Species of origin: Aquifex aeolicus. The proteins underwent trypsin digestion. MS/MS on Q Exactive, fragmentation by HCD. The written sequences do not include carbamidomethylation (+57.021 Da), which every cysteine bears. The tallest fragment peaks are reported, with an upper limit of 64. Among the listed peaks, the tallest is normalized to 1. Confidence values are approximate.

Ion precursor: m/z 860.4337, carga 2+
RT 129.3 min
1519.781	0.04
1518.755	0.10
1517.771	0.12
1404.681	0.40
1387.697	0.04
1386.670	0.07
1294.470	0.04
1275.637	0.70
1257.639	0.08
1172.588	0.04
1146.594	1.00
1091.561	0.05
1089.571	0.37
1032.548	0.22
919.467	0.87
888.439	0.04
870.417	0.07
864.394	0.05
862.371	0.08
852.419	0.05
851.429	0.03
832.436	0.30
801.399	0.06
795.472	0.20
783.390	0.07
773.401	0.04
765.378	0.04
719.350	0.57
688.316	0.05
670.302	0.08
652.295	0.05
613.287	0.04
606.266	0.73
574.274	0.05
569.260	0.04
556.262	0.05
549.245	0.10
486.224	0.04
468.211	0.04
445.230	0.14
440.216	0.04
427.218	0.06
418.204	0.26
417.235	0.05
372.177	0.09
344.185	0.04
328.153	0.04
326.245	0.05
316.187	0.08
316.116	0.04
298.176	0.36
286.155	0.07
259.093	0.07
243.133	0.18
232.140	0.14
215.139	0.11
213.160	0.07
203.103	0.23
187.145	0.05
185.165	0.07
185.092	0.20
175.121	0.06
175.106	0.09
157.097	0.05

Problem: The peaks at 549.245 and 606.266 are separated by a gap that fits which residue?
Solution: The gap is 57.021, which matches glycine (G), residue mass 57.021.

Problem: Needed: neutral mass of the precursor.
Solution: 1718.853 Da, from (m/z − 1.00728) × 2.

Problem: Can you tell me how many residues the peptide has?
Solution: Peptide length = 17 residues.

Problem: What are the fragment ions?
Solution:
y1 +R: 175.121
y2 +G: 232.140
y4 +GE: 418.204
y5 +M: 549.245
y6 +G: 606.266
y7 +I: 719.350
y8 +I: 832.436
y9 +S: 919.467
y10 +L: 1032.548
y11 +G: 1089.571
y12 +G: 1146.594
y13 +E: 1275.637
y14 +E: 1404.681
y15 +L: 1517.771
b2 +TT: 203.103
b3 +L: 316.187
b4 +E: 445.230
b5 +E: 574.274
b7 +GG: 688.316
b8 +L: 801.399
b9 +S: 888.439
y14-H2O: 1386.670
b2-H2O: 185.092
b3-H2O: 298.176
b4-H2O: 427.218
b5-H2O: 556.262
b6-H2O: 613.287
b7-H2O: 670.302
b8-H2O: 783.390
b9-H2O: 870.417
a2: 175.106
a4: 417.235
a8: 773.401
p-H2O++: 851.429
int. TL-CO: 187.145
int. TL: 215.139
int. LE: 243.133
int. EE: 259.093
int. EEG: 316.116
int. LEE: 372.177

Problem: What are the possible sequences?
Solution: {"TTLEEGGLSIIGMGEGR": "99%"}

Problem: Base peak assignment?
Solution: The peak at m/z 1146.594 belongs to y12, i.e. the last 12 residues (GGLSIIGMGEGR), charge 1+.

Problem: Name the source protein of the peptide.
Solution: Cell division protein FtsZ (ftsZ, O66809), residues 212 to 228.